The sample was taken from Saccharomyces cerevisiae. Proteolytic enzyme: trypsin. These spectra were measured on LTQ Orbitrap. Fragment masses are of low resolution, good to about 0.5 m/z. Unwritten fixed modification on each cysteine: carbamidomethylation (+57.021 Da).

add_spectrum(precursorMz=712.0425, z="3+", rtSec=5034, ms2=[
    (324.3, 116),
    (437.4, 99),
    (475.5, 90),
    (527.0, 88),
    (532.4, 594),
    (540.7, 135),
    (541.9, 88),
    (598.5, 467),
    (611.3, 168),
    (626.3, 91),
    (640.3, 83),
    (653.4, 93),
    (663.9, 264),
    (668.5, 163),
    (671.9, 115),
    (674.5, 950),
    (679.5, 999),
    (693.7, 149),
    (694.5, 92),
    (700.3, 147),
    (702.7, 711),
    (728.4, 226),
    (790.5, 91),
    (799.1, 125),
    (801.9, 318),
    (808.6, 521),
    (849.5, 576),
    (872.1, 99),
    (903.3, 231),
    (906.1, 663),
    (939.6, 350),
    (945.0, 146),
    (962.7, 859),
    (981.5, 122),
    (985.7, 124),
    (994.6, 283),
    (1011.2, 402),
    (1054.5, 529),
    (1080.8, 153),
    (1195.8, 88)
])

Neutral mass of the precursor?
2133.106 Da, i.e. (m/z − 1.00728) × 3.

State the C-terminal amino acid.
K (lysine).

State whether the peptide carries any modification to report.
Modifications to report: none.

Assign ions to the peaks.
679.5	y7
674.5	y19+++
962.7	y18++
906.1	y17++
532.4	y6
849.5	y16++
1054.5	y10
808.6	y8
598.5	b11++
1011.2	y19++
939.6	y9
801.9	b14++
994.6	b19++
663.9	b12++
728.4	b13++
668.5	y13-H2O++ or y19-H2O+++
1080.8	b10
945.0	b18++
799.1	y15++
985.7	b19-H2O++
324.3	b3
872.1	b16-H2O++
437.4	b4
653.4	b6
475.5	y5
1195.8	b11

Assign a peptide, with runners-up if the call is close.
IPIITDKEAVDMEFGTGAVK
ID confidence: 99%

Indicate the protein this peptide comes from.
Valine--tRNA ligase, mitochondrial (VAS1, P07806), residues 417 to 436.

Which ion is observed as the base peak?
Peak at m/z 679.5, assigned y7: the last 7 residues (FGTGAVK), charge 1+.

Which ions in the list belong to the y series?
y5, y6, y7, y8, y9, y10, y15, y16, y17, y18 and y19.